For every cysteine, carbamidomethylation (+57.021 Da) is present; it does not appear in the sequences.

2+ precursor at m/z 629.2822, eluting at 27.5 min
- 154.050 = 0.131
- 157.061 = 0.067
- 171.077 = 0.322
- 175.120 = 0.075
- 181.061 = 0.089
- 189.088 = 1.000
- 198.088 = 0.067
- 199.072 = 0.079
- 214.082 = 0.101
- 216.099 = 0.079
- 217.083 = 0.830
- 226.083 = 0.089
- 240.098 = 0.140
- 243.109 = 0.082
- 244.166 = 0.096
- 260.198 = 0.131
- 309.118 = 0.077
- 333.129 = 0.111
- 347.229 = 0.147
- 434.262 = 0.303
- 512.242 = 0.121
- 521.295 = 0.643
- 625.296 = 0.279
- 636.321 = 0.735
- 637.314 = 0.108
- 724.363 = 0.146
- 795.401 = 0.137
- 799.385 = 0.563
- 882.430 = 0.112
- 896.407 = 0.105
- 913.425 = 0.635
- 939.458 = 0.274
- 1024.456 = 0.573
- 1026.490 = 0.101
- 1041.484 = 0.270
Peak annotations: y2 (260.198), y3 (347.229), y4 (434.262), y5 (521.295), y6 (636.321), y7 (799.385), y8 (913.425), y9 (1041.484), b2 (217.083), y8-NH3 (896.407), y9-NH3 (1024.456), y9-H2O(2+) (512.242), b2-H2O (199.072), a2 (189.088), internal QN (243.109)
Peptide candidates:
- SEQNYDSSSIK (99%)
Mods: none
Explained intensity: 71%
Bond coverage: 8 of 10
Residues the ladder does not order: S1-E2, I10-K11

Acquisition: Digestion: trypsin. Source instrument: Q Exactive.